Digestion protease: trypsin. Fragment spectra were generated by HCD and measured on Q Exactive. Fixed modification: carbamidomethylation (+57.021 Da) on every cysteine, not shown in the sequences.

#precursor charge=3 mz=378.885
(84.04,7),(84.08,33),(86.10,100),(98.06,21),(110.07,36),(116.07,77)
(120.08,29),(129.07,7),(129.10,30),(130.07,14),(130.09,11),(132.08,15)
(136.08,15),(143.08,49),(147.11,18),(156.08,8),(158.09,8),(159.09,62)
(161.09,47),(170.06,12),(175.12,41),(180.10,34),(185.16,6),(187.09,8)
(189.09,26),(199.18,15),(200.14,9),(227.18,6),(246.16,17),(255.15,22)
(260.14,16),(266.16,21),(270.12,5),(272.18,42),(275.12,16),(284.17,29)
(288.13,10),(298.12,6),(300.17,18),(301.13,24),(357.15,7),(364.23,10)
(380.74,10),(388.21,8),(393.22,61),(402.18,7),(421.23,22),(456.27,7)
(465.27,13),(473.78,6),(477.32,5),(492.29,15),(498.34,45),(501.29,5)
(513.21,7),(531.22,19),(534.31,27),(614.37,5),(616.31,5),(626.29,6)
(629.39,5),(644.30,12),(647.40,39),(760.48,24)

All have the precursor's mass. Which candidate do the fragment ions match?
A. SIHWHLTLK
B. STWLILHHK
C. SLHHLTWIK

B fits best.

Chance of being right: 0.99
Annotated peaks: y1 = 147.11 | y2 = 284.17 | y3 = 421.23 | y4 = 534.31 | y5 = 647.40 | y6 = 760.48 | y6^2 = 380.74 | y7^2 = 473.78 | b2 = 189.09 | y1-18 = 129.10 | y1-17 = 130.09 | y2-18 = 266.16 | y7-17^2 = 465.27 | b3-18 = 357.15 | a2 = 161.09 | int. ILH = 364.23 | int. LHH = 388.21 | int. LILH = 477.32 | int. ILHH = 501.29 | K-17 immonium = 84.08 | L/I immonium = 86.10 | H immonium = 110.07 | W immonium = 159.09